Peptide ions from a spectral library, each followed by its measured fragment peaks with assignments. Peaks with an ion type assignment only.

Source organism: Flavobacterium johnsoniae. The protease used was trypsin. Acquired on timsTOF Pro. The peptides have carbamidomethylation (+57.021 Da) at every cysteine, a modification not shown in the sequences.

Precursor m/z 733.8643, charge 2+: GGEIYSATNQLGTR
244.090/14% [b3]
333.187/17% [y3]
357.175/35% [b4]
446.265/8% [y4]
502.225/10% [b5-H2O]
520.243/9% [b5]
546.775/12% [y10-H2O 2+]
555.781/13% [y10 2+]
574.331/7% [y5]
603.312/6% [y11-H2O 2+]
607.264/10% [b6]
660.301/9% [b7-H2O]
761.347/5% [b8-H2O]
779.367/5% [b8]
789.419/69% [y7]
860.457/60% [y8]
947.489/100% [y9]
1110.551/96% [y10]
Match confidence: 0.99